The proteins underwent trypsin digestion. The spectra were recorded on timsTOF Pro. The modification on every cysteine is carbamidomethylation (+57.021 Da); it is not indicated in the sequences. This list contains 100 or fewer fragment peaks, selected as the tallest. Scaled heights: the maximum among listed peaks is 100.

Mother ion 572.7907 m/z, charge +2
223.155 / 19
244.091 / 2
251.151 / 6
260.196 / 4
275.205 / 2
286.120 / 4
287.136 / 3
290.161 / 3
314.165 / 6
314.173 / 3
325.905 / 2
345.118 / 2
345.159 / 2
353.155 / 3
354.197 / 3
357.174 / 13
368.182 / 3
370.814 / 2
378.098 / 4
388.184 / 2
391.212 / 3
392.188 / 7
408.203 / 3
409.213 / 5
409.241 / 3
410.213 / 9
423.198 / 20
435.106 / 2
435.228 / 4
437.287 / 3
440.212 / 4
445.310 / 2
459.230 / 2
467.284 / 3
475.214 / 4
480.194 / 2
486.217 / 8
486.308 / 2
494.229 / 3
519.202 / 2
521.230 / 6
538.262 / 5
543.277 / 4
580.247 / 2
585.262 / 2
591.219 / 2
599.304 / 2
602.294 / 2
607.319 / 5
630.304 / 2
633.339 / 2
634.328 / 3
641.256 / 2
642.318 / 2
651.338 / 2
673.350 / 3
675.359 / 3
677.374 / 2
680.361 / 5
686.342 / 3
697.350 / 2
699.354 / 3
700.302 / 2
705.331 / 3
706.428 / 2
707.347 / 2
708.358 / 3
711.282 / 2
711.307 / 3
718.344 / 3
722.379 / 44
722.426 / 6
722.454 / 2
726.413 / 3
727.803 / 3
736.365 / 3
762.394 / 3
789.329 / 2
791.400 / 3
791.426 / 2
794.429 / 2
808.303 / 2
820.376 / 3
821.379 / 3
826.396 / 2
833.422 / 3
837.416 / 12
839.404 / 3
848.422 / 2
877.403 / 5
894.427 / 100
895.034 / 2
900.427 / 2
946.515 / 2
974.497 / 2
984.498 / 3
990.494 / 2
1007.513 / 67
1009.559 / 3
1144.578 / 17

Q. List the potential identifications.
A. HLGDALEYAR
ID confidence: near certain, 99%

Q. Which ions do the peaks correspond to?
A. 409.21 = y3 +YAR; 538.26 = y4 +E; 651.34 = y5 +L; 722.38 = y6 +A; 837.42 = y7 +D; 894.43 = y8 +G; 1007.51 = y9 +L; 251.15 = b2 +HL; 423.20 = b4 +GD; 494.23 = b5 +A; 607.32 = b6 +L; 736.37 = b7 +E; 392.19 = y3-17; 521.23 = y4-17; 633.34 = y5-18; 634.33 = y5-17; 820.38 = y7-17; 877.40 = y8-17; 990.49 = y9-17; 290.16 = b3-18; 718.34 = b7-18; 223.16 = a2; 1144.58 = precursor; 244.09 = int. GDA; 314.17 = int. ALE; 357.17 = int. LGDA